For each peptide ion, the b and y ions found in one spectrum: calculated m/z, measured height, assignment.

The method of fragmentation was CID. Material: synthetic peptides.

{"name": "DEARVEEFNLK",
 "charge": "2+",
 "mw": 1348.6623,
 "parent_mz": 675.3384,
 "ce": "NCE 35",
 "mz_array": [245.0768, 260.1969, 316.1139, 325.6790, 350.6667, 374.2398, 415.1880, 472.2150, 488.7222, 517.7851, 521.3082, 545.7437, 553.3036, 571.2834, 602.2856, 617.8250, 650.3508, 700.3260, 779.3934, 829.3687, 878.4618, 976.4371, 1090.4800, 1105.6000, 1203.5641],
 "intensity_array": [0.03, 0.07, 0.01, 0.01, 0.01, 0.07, 0.07, 0.11, 0.06, 0.02, 0.26, 0.06, 0.99, 0.13, 0.13, 1.00, 0.17, 0.20, 0.09, 0.46, 0.12, 0.27, 0.47, 0.02, 0.41],
 "annotation": ["b2", "y2", "b3", "y5 2+", "b6 2+", "y3", "b7 2+", "b4", "b8 2+", "y8 2+", "y4", "b9 2+", "y9 2+", "b5", "b10 2+", "y10 2+", "y5", "b6", "y6", "b7", "y7", "b8", "b9", "y9", "b10"]}

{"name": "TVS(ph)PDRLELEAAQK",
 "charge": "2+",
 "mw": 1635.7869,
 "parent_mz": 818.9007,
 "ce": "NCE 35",
 "mz_array": [275.1714, 346.2085, 368.1217, 394.7111, 417.2456, 425.1969, 489.7182, 529.3036, 546.2882, 580.2014, 586.8171, 610.7816, 635.3435, 646.3001, 659.3723, 718.8427, 736.3026, 745.8480, 768.3769, 788.4149, 849.3866, 901.4989, 978.4292, 1057.6000, 1091.5133, 1220.5559, 1269.6797, 1291.5930, 1362.6301, 1490.6887],
 "intensity_array": [0.04, 0.06, 0.02, 0.01, 0.26, 0.04, 0.03, 0.06, 0.10, 0.05, 0.03, 0.02, 1.00, 0.10, 0.12, 0.37, 0.07, 0.05, 0.06, 0.11, 0.02, 0.08, 0.07, 0.14, 0.05, 0.13, 0.05, 0.04, 0.06, 0.01],
 "annotation": ["y2", "y3", "b3", "y7 2+", "y4", "b7 2+", "b8 2+", "y9 2+", "y5", "b5", "y10 2+", "b10 2+", "y11 2+", "b11 2+", "y6", "y12 2+", "b6", "b13 2+", "y13 2+", "y7", "b7", "y8", "b8", "y9", "b9", "b10", "y11", "b11", "b12", "b13"]}

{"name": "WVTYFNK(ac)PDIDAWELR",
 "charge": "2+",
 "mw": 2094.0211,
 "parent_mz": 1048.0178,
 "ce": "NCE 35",
 "mz_array": [387.2027, 417.2456, 603.3250, 674.3621, 697.3344, 773.3884, 789.3890, 811.3774, 854.9201, 902.4730, 904.4199, 905.4440, 954.9781, 981.4829, 1017.5000, 1114.5527, 1193.5626, 1284.6583, 1306.6466, 1398.7012, 1421.6736, 1492.7107, 1545.7697, 1678.7900, 1708.8330, 1809.8806, 1920.9166],
 "intensity_array": [0.01, 0.03, 0.04, 0.09, 0.04, 0.03, 0.12, 0.04, 0.03, 0.05, 0.01, 0.13, 0.01, 0.22, 0.02, 1.00, 0.01, 0.13, 0.03, 0.17, 0.03, 0.01, 0.10, 0.02, 0.03, 0.02, 0.01],
 "annotation": ["b3", "y3", "y4", "y5", "b5", "y12 2+", "y6", "b6", "y13 2+", "y7", "b14 2+", "y14 2+", "y15 2+", "b7", "y8", "y9", "b9", "y10", "b10", "y11", "b11", "b12", "y12", "b13", "y13", "y14", "b15"]}

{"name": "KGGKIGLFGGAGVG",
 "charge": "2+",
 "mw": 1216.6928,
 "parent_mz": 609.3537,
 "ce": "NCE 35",
 "mz_array": [186.1237, 232.1292, 243.1452, 360.1878, 371.2401, 401.2527, 417.2092, 429.7634, 458.2742, 484.3242, 493.7927, 522.3035, 541.3456, 545.3062, 564.2776, 571.8376, 654.4297, 677.3617, 734.3832, 801.4981, 847.4672, 858.5196, 915.5411, 975.5622, 986.5782, 1032.5836, 1043.5996, 1089.6051],
 "intensity_array": [0.01, 0.01, 0.03, 0.02, 0.11, 0.02, 0.05, 0.02, 0.03, 0.14, 0.15, 0.18, 0.06, 0.03, 0.12, 1.00, 0.30, 0.02, 0.04, 0.28, 0.05, 0.10, 0.08, 0.02, 0.08, 0.04, 0.08, 0.29],
 "annotation": ["b2", "y3", "b3", "y5", "b4", "b8 2+", "y6", "b9 2+", "b10 2+", "b5", "b11 2+", "b12 2+", "b6", "y13 2+", "y7", "b13 2+", "b7", "y8", "y9", "b8", "y10", "b9", "b10", "y11", "b11", "y12", "b12", "y13"]}

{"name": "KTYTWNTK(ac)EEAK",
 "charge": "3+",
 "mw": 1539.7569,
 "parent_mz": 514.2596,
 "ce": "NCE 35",
 "mz_array": [147.1128, 218.1499, 230.1499, 238.6212, 323.6740, 340.6738, 347.1925, 374.1978, 393.2133, 397.6952, 431.2193, 448.2191, 476.2351, 494.2609, 524.2589, 533.2719, 574.7828, 597.7931, 646.3406, 656.3144, 662.3144, 680.3402, 697.8329, 706.8383, 747.3883, 794.3832, 861.4312, 895.4308],
 "intensity_array": [0.02, 0.34, 0.06, 0.01, 0.08, 0.41, 0.07, 0.31, 0.07, 0.19, 0.57, 0.43, 0.65, 0.33, 0.19, 0.14, 0.08, 0.06, 0.46, 0.06, 0.22, 0.49, 1.00, 0.06, 0.41, 0.28, 0.18, 0.04],
 "annotation": ["y1", "y2", "b2", "y4 2+", "y5 2+", "b5 2+", "y3", "y6 2+", "b3", "b6 2+", "y7 2+", "b7 2+", "y4", "b4", "y8 2+", "b8 2+", "y9 2+", "b9 2+", "y5", "y10 2+", "b10 2+", "b5", "b11 2+", "y11 2+", "y6", "b6", "y7", "b7"]}

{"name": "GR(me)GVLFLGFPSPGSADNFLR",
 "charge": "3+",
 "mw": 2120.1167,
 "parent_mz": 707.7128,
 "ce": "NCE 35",
 "mz_array": [288.2030, 332.6743, 379.2396, 407.7503, 435.2714, 481.2845, 488.7460, 529.8109, 532.2620, 549.3143, 573.3269, 580.7884, 621.8533, 644.3879, 650.3641, 654.3226, 664.3413, 682.8333, 693.8801, 729.3986, 735.3784, 739.3754, 757.4719, 786.9121, 814.4934, 822.4105, 843.9335, 869.4516, 879.4319, 917.4678, 947.4965, 961.5618, 974.0098, 976.4847, 1063.5167, 1145.6466, 1160.5695],
 "intensity_array": [0.02, 0.01, 0.01, 0.03, 0.02, 0.33, 0.34, 0.07, 0.01, 0.03, 0.42, 1.00, 0.04, 0.06, 0.05, 0.03, 0.07, 0.09, 0.07, 0.05, 0.05, 0.04, 0.06, 0.03, 0.07, 0.04, 0.02, 0.01, 0.04, 0.06, 0.02, 0.55, 0.05, 0.28, 0.06, 0.10, 0.28],
 "annotation": ["y2", "y5 2+", "b7 2+", "b8 2+", "y3", "b9 2+", "y9 2+", "b10 2+", "y10 2+", "y4", "b11 2+", "y11 2+", "b12 2+", "b6", "b13 2+", "y12 2+", "y5", "y13 2+", "b14 2+", "b15 2+", "y6", "y14 2+", "b7", "b16 2+", "b8", "y7", "b17 2+", "y16 2+", "y8", "b18 2+", "y18 2+", "b9", "b19 2+", "y9", "y10", "b11", "y11"]}

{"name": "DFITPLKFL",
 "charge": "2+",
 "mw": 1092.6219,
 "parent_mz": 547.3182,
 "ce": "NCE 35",
 "mz_array": [263.1026, 279.1703, 309.2047, 376.1867, 407.2653, 408.2367, 416.2706, 477.2344, 481.7709, 489.8048, 520.3494, 617.4021, 687.3712, 718.4498, 815.4662, 831.5339, 962.5346],
 "intensity_array": [0.41, 0.22, 0.02, 0.35, 0.09, 0.02, 0.07, 0.49, 0.08, 0.01, 0.03, 0.84, 0.07, 1.00, 0.26, 0.35, 0.30],
 "annotation": ["b2", "y2", "y5 2+", "b3", "y3", "b7 2+", "y7 2+", "b4", "b8 2+", "y8 2+", "y4", "y5", "b6", "y6", "b7", "y7", "b8"]}